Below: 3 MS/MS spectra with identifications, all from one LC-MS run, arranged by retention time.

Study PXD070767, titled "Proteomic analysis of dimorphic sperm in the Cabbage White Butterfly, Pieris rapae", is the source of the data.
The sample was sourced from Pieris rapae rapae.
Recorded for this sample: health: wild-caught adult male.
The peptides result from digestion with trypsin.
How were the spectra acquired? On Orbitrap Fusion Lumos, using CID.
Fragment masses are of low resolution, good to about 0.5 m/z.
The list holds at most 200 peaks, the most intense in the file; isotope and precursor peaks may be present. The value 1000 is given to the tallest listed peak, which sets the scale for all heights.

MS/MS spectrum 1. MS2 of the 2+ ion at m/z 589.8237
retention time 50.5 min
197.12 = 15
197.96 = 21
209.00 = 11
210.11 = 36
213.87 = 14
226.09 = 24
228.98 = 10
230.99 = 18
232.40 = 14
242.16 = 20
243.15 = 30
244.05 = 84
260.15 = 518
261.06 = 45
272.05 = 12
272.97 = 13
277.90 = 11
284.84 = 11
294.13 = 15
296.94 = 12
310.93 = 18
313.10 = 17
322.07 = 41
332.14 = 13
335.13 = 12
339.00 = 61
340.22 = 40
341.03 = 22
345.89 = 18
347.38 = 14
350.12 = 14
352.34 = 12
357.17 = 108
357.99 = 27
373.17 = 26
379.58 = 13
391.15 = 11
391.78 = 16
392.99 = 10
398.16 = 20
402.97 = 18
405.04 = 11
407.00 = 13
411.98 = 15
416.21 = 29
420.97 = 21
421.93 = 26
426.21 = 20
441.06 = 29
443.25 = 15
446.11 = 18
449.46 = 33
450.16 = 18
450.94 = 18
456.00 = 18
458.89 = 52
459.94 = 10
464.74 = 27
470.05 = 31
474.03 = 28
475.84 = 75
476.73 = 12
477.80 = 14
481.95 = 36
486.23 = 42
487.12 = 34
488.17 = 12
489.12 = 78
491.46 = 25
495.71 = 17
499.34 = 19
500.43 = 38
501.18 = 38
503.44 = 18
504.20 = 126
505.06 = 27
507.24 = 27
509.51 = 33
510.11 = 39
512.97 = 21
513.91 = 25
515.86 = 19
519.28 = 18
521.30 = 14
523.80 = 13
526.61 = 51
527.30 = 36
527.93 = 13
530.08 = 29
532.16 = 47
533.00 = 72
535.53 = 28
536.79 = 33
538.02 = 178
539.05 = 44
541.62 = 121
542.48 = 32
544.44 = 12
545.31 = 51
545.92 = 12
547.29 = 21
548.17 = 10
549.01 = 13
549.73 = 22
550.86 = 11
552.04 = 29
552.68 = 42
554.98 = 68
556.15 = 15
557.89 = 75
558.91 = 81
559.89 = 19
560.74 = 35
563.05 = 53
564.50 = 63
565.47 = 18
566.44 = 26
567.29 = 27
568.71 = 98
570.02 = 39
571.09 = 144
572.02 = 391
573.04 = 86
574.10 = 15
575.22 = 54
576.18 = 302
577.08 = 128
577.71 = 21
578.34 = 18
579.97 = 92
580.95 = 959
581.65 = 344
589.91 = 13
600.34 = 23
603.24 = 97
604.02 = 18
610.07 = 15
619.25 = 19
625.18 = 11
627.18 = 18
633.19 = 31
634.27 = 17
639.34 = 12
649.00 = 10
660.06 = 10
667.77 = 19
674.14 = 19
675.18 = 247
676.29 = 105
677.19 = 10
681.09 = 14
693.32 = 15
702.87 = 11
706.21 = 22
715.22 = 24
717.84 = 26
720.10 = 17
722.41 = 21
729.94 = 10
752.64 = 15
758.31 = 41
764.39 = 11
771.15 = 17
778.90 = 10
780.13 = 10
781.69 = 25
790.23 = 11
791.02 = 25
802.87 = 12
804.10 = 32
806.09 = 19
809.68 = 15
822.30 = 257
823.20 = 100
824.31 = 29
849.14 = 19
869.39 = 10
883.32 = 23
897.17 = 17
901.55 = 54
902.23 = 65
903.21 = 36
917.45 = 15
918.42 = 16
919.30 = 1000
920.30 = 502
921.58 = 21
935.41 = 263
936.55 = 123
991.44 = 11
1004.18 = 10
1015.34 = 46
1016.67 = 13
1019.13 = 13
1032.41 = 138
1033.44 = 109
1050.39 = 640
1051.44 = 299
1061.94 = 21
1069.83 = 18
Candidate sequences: {"KDLFVSNDLK": "99%"}
Molecular formula: C53H87N13O17; Precursor error: -1.2 ppm; Source protein: Uncharacterized protein (A0A220K8M7); Position in protein: 119-128
Peak annotations: 260.15 y2, 489.12 y4, 576.18 y5, 675.18 y6, 822.30 y7, 935.41 y8, 1050.39 y9, 244.05 b2, 357.17 b3, 504.20 b4, 603.24 b5, 919.30 b8, 1032.41 b9, 226.09 b2-H2O, 339.00 b3-H2O, 486.23 b4-H2O, 580.95 precursor-H2O^2+, 581.65 precursor-NH3^2+, 357.99 b3 iso1, 505.06 b4 iso1, 577.08 y5 iso1, 676.29 y6 iso1, 823.20 y7 iso1, 920.30 b8 iso1, 936.55 y8 iso1, 1051.44 y9 iso1

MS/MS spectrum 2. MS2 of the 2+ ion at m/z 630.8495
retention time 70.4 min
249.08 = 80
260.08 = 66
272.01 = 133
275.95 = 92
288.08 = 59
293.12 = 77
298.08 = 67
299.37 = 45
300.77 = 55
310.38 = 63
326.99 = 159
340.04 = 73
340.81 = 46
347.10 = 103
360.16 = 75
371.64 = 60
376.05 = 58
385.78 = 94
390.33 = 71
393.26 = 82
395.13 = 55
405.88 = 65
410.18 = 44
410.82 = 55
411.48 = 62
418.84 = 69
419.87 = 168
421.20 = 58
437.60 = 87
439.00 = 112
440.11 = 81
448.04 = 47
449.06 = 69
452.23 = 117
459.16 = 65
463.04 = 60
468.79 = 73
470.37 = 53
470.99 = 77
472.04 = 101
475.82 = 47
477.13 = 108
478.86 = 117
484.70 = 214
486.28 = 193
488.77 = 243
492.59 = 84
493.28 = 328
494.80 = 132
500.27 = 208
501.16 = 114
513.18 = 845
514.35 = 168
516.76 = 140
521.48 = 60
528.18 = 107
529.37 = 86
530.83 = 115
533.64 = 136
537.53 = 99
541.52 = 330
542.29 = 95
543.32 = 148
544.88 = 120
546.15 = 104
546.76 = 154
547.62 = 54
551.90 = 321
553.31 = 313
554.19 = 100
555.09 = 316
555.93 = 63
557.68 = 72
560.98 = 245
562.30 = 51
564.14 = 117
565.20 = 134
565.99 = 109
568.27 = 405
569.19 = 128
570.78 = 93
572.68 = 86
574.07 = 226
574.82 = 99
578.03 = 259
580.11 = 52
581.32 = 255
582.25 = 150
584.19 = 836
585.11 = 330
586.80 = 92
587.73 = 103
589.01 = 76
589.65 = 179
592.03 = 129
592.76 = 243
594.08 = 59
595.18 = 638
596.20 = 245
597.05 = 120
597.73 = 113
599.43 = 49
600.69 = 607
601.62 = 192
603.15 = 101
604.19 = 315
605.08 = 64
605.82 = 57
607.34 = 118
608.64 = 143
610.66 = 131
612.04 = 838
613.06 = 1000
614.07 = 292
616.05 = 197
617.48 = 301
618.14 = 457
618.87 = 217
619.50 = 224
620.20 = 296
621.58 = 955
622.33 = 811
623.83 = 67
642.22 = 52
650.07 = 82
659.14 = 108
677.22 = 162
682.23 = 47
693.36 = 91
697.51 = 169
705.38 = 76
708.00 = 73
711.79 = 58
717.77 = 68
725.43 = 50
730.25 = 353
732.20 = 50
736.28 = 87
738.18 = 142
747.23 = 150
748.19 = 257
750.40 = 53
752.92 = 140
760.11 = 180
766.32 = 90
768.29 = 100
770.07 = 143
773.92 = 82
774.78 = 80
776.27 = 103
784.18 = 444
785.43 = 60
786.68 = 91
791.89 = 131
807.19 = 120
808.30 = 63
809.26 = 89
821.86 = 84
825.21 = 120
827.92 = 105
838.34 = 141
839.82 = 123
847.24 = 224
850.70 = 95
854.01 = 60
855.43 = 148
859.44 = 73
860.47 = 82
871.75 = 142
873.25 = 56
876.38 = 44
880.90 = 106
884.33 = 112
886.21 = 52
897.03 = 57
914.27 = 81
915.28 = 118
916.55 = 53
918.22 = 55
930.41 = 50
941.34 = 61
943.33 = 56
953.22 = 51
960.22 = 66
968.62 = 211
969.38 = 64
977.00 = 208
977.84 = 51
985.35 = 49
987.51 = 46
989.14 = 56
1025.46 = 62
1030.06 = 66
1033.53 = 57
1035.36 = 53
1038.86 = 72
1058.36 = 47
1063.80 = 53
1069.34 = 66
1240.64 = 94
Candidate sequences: {"YEIASLAPQIR": "98%"}
Molecular formula: C57H93N15O17; Precursor error: -2.3 ppm
Peak annotations: 288.08 y2, 513.18 y4, 584.19 y5, 784.18 y7, 855.43 y8, 968.62 y9, 477.13 b4, 564.14 b5, 677.22 b6, 748.19 b7, 459.16 b4-H2O, 546.15 b5-H2O, 659.14 b6-H2O, 730.25 b7-H2O, 1069.34 b10-NH3, 449.06 a4, 621.58 precursor-H2O^2+, 514.35 y4 iso1, 585.11 y5 iso1

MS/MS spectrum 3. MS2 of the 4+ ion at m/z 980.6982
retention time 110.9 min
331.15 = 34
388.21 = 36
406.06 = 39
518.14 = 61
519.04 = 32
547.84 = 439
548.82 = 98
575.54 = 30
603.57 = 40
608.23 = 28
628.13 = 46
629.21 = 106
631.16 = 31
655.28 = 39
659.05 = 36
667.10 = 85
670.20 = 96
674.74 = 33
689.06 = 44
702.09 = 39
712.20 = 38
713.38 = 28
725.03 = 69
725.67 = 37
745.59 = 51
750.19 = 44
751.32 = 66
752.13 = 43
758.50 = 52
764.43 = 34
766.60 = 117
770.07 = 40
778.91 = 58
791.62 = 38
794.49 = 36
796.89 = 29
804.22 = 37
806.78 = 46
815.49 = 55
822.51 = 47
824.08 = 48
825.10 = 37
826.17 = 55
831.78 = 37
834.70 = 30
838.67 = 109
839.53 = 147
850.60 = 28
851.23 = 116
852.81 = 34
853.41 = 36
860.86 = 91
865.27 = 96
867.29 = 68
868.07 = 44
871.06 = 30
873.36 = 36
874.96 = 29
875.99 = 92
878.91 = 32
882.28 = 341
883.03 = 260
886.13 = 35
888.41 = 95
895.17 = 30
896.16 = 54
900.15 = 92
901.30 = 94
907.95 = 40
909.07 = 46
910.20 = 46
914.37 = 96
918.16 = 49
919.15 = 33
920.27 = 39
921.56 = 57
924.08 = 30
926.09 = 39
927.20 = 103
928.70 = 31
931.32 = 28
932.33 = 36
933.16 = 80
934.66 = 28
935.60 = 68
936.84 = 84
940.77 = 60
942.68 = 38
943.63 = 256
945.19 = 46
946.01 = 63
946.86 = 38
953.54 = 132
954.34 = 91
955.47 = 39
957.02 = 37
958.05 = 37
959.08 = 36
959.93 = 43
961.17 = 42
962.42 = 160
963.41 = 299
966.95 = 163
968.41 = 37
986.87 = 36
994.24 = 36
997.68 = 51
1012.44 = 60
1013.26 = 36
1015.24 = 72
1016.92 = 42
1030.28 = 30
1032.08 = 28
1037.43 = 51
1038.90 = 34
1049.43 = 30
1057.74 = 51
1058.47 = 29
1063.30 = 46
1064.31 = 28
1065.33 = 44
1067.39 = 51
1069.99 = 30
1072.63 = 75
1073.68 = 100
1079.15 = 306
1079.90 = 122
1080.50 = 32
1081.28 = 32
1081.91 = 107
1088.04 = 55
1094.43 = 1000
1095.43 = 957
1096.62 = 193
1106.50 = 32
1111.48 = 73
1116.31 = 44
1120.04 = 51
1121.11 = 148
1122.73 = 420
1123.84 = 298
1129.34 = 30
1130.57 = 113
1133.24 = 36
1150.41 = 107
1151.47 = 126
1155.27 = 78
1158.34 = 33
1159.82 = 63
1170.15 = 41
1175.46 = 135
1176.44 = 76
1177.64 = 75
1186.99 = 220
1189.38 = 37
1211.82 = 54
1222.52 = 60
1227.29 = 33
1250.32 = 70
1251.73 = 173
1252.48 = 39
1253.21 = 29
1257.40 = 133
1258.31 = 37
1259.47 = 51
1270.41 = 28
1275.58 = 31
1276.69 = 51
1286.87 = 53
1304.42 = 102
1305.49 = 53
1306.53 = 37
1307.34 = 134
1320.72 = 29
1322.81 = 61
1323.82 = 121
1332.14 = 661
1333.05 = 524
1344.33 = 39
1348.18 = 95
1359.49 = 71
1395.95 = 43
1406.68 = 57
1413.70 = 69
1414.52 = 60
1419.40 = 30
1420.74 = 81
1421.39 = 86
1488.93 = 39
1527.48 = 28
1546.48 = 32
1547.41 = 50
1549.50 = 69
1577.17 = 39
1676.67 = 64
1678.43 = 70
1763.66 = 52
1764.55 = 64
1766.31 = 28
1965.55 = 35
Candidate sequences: {"EYLLAC[+57.0215]DFYEDQESPVADLLQYYPDPDPEISPK": "90%"}
Molecular formula: C178H255N37O61S; Precursor error: -1.9 ppm
Peak annotations: 331.15 y3, 670.20 y6, 882.28 y8, 1094.43 y10, 547.84 y10^2+, 1257.40 y11, 629.21 y11^2+, 1420.74 y12, 1079.15 y19^2+, 1122.73 y20^2+, 406.06 b3, 750.19 b6, 865.27 b7, 1012.44 b8, 1175.46 b9, 1304.42 b10, 1419.40 b11, 1676.67 b13, 1763.66 b14, 1073.68 b18^2+, 1332.14 b22^2+, 1121.11 b19-H2O^2+, 1186.99 y21^2+ or b20^2+, 1013.26 b8 iso1, 1176.44 b9 iso1, 1258.31 y11 iso1, 1305.49 b10 iso1, 1764.55 b14 iso1